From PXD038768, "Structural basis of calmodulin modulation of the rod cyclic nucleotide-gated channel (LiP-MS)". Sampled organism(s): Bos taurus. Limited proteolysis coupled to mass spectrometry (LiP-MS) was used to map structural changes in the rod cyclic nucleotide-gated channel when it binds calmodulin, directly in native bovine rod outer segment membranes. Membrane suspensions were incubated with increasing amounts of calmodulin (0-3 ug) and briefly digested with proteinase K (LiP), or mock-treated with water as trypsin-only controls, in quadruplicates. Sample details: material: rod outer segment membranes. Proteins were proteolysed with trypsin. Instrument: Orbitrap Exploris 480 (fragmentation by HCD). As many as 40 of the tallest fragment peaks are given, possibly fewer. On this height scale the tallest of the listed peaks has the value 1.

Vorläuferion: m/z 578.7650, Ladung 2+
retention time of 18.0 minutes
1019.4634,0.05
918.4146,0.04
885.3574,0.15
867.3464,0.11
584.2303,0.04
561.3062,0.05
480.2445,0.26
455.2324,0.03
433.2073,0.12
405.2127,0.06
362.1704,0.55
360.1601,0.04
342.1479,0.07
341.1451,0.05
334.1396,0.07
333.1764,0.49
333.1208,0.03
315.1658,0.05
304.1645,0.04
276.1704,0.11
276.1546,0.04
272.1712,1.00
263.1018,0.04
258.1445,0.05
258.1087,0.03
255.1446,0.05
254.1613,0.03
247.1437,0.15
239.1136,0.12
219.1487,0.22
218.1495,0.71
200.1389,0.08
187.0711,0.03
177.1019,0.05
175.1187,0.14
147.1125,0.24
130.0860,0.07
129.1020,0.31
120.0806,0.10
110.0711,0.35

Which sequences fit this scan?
{"HTETDSVDPR": "confident, 99%"}

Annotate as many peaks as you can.
y1 = 175.12, y2 = 272.17, y8 = 918.41, y9 = 1019.46, b2 = 239.11, b5 = 584.23, b8 = 885.36, y2-18 = 254.16, y2-17 = 255.14, b8-18 = 867.35, H immonium = 110.07

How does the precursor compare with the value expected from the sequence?
m/z (calc) = 578.7651; error = -0.2 ppm.